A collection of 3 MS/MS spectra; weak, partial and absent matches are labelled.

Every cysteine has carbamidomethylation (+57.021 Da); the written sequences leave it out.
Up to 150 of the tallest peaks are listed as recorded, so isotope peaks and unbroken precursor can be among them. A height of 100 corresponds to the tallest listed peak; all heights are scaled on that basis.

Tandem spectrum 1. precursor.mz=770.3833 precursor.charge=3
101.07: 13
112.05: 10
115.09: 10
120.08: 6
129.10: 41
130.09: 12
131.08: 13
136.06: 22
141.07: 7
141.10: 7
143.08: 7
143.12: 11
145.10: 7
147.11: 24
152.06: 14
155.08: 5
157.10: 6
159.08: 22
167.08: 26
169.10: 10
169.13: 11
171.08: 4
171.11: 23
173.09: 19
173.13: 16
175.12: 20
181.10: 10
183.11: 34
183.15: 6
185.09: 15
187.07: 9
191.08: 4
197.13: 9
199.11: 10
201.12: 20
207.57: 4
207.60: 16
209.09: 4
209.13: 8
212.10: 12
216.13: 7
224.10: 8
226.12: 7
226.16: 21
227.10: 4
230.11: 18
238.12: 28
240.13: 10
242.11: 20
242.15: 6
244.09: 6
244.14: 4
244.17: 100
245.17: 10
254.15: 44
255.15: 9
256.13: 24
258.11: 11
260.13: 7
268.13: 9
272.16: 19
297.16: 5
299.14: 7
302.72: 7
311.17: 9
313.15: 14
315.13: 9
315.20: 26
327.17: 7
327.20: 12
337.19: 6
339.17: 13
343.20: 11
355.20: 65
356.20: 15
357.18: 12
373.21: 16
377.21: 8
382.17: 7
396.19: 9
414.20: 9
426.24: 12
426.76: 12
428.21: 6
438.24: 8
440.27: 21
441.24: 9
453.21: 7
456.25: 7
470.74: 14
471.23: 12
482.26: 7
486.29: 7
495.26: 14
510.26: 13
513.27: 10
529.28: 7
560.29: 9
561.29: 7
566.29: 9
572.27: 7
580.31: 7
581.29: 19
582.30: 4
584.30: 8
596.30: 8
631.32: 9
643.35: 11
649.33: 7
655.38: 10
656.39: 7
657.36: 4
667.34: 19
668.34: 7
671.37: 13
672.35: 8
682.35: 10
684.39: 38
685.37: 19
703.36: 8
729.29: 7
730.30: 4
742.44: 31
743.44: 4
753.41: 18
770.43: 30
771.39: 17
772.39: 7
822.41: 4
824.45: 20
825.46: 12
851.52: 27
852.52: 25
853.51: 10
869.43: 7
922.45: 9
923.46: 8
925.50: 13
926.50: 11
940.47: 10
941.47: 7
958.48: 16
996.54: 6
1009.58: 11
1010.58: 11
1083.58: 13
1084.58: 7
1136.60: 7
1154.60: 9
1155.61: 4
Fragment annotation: none made
Assignment: none found

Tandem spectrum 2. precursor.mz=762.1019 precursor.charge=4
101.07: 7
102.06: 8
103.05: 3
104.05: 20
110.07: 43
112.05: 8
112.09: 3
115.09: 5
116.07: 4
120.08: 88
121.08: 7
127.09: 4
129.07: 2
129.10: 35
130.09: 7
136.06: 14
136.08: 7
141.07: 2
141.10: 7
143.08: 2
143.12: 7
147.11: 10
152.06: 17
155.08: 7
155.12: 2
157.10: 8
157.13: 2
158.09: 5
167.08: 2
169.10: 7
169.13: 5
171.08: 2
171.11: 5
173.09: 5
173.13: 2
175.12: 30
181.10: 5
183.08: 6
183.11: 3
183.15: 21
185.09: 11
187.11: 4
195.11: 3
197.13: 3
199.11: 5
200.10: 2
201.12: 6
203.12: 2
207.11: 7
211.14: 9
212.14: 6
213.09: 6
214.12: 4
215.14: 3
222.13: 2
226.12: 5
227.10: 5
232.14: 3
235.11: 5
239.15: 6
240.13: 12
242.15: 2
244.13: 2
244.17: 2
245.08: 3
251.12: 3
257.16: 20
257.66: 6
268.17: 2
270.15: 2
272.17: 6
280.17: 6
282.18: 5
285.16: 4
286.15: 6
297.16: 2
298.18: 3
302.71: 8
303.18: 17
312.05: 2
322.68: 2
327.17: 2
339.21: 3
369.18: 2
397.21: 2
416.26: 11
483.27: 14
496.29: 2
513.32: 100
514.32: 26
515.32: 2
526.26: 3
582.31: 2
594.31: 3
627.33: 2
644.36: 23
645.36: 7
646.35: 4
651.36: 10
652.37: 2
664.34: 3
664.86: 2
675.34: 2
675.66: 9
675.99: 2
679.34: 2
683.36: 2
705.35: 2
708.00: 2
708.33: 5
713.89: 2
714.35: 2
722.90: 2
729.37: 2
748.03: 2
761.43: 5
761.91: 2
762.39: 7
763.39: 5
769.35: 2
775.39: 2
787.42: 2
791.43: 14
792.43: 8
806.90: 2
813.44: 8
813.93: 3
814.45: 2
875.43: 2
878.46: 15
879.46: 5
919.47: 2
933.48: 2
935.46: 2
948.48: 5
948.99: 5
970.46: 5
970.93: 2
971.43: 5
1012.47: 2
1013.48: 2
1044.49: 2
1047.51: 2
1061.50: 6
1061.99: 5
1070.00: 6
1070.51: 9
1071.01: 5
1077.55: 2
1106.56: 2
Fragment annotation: none made
Assignment: unknown

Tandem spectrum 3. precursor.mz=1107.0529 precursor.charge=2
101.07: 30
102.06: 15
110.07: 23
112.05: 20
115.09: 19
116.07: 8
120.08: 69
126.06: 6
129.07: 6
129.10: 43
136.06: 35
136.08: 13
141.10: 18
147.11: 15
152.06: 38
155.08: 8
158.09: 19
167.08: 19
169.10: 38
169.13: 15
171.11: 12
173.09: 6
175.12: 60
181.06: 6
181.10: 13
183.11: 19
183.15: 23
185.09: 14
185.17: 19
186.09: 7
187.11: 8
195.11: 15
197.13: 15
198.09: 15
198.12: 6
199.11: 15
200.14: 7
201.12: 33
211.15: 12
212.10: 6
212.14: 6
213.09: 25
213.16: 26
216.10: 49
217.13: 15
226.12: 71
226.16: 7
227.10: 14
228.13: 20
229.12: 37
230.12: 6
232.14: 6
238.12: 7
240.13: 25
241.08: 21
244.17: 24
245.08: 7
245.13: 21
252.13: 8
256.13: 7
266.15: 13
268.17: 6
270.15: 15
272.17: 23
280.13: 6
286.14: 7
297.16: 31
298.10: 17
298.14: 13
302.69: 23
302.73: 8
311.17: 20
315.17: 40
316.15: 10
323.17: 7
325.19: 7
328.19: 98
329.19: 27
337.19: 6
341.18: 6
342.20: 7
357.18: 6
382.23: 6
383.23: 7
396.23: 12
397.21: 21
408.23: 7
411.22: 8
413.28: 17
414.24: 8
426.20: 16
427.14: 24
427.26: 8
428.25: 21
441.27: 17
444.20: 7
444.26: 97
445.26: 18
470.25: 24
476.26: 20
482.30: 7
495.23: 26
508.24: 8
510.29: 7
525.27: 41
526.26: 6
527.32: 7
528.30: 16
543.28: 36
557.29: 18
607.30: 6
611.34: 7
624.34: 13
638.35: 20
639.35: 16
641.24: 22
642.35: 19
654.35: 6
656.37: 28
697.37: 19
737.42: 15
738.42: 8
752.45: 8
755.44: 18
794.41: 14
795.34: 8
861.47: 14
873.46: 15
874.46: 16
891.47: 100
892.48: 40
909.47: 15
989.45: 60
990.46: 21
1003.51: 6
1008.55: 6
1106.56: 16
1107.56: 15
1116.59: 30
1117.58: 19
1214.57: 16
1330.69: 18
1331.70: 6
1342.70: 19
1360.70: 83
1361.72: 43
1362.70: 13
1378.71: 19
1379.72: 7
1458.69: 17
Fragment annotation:
175.12 → y1 +R
444.26 → y4 +PTA
795.34 → y7 +PSS(ph)
989.45 → y9 +PP
1214.57 → y11 +PQ
1458.69 → y13 +PF
213.16 → b2 +VL
328.19 → b3 +D
441.27 → b4 +L
528.30 → b5 +S
656.37 → b6 +Q
755.44 → b7 +V
158.09 → y1-NH3
697.37 → y7-H3PO4
794.41 → y8-H3PO4
891.47 → y9-H3PO4
1116.59 → y11-H3PO4
1360.70 → y13-H3PO4
1008.55 → y19-H3PO4 2+
510.29 → b5-H2O
638.35 → b6-H2O
737.42 → b7-H2O
185.17 → a2
413.28 → a4
252.13 → int PTA-H2O
270.15 → int PTA
297.16 → int SQV-H2O
298.14 → int DLS-H2O
311.17 → int LSQ-H2O
315.17 → int SQV
316.15 → int DLS
323.17 → int PQP
325.19 → int QVP
329.19 → int LSQ
342.20 → int LDL
428.25 → int LSQV
470.25 → int PFPQ
101.07 → Q immonium
120.08 → F immonium
445.26 → y4 iso1
639.35 → b6-H2O iso1
738.42 → b7-H2O iso1
892.48 → y9-H3PO4 iso1
990.46 → y9 iso1
1117.58 → y11-H3PO4 iso1
1361.72 → y13-H3PO4 iso1
Assignment: VLDLSQVPFPQPPPSS(ph)PTAR 90%; VLDLSQVPFPQPPPS(ph)SPTAR 10%
Localization is not certain.

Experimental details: The sample analysed here came from Neurospora crassa. Measurements were performed with Q Exactive as the instrument.